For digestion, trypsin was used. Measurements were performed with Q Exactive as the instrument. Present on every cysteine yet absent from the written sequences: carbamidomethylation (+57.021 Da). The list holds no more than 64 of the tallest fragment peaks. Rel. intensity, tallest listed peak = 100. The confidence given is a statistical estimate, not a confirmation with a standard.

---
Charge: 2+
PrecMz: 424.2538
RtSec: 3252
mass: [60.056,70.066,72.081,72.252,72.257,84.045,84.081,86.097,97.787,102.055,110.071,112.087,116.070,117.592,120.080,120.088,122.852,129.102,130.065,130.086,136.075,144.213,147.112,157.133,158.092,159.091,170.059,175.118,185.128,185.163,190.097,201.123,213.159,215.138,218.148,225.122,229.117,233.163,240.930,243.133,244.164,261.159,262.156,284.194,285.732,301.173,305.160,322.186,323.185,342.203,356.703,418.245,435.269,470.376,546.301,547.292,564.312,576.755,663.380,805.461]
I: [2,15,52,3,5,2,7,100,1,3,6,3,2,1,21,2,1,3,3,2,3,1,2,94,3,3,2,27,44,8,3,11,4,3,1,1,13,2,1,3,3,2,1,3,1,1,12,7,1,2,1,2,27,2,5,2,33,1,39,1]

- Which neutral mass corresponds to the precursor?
  846.493 Da = 2 × (m/z − 1.00728).

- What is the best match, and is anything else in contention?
  ALVEIFR
Assignment confidence: 0.99

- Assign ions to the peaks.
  {"72.08": "imm V", "84.05": "imm E-H2O", "86.10": "imm L/I", "102.06": "imm E", "112.09": "imm R-NH3", "120.08": "imm F", "157.13": "a2", "158.09": "y1-NH3", "175.12": "y1", "185.13": "b2", "185.16": "internal LV-CO", "201.12": "internal VE-CO", "213.16": "internal LV", "215.14": "internal EI-CO", "225.12": "internal EI-H2O", "229.12": "internal VE", "233.16": "internal IF-CO", "243.13": "internal EI", "261.16": "internal IF", "284.19": "b3", "305.16": "y2-NH3", "322.19": "y2", "323.19": "y5-H2O++", "342.20": "internal LVE", "418.25": "y3-NH3", "435.27": "y3", "546.30": "y4-H2O", "564.31": "y4", "663.38": "y5"}